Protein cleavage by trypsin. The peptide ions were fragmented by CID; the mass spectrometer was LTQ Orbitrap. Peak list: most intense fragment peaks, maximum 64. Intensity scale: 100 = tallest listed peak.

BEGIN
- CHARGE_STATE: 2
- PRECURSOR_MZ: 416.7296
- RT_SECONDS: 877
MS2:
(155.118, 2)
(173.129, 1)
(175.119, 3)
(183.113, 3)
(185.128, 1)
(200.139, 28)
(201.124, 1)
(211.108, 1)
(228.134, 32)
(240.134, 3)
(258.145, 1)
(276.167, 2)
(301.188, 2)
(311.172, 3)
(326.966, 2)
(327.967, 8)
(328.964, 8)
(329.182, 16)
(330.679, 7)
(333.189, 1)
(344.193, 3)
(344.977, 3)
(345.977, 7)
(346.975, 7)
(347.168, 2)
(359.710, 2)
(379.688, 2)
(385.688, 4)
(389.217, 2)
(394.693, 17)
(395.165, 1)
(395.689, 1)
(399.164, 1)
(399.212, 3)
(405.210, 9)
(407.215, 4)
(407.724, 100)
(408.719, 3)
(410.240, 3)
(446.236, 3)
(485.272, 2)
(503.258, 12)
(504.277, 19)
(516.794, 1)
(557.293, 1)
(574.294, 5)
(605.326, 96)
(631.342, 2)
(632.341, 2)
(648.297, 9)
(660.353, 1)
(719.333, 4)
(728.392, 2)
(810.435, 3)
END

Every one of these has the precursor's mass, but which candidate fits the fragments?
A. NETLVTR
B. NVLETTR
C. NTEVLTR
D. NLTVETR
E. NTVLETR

D (NLTVETR). Per candidate, the matched b and y ions number 4 for A, 4 for B, 4 for C, 9 for D and 5 for E.

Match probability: 0.99
Peak assignments: 173.129 [int(TV-CO)]; 175.119 [y(1)]; 183.113 [int(TV-H2O)]; 200.139 [a(2)]; 201.124 [int(TV)]; 211.108 [b(2)-NH3]; 228.134 [b(2)]; 276.167 [y(2)]; 301.188 [a(3)]; 311.172 [b(3)-H2O]; 329.182 [b(3)]; 359.710 [y(6)^2]; 405.210 [y(3)]; 407.724 [parent-H2O^2]; 410.240 [b(4)-H2O]; 504.277 [y(4)]; 557.293 [b(5)]; 605.326 [y(5)]